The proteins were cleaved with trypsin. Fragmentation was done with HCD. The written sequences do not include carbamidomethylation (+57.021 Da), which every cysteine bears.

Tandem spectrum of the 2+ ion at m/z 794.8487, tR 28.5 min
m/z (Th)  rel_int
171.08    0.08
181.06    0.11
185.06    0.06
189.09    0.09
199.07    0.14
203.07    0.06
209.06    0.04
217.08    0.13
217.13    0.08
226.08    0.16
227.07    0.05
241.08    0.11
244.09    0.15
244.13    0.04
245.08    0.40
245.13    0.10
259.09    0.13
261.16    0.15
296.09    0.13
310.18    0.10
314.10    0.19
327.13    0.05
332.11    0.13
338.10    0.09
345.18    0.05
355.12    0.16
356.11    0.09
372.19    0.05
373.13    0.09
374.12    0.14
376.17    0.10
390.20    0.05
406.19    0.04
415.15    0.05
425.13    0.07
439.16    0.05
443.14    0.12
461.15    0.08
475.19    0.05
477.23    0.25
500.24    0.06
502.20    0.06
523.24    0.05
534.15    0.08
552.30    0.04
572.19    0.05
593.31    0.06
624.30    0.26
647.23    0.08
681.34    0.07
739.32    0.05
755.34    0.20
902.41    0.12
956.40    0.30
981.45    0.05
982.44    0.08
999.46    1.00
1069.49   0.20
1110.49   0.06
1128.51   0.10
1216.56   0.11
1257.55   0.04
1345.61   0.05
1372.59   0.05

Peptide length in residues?
The peptide has 12 residues.

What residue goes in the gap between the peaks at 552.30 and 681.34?
The spacing of 129.04 matches glutamate (E), whose residue mass is 129.04.

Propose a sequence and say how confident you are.
ENEFLCDEEIYK [0.99]

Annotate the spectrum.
{"y7": 956.40, "y8": 1069.49, "b2-H2O": 226.08, "b3-H2O": 355.12, "b2": 244.09, "DEE internal": 374.12, "y9": 1216.56, "y2": 310.18, "b3-NH3": 356.11, "b3": 373.13, "CDEE internal": 534.15, "y5": 681.34, "b4-H2O": 502.20, "y10": 1345.61, "b2-NH3": 227.07, "y4": 552.30}
Probably mixed in: ESDEEPFMFSENK (2+), giving b2 217.08, y2 261.16, b3 332.11, y3 390.20, b4 461.15, y4 477.23, y5 624.30, y6 755.34, y7 902.41, y8 999.46, y9 1128.51, y10 1257.55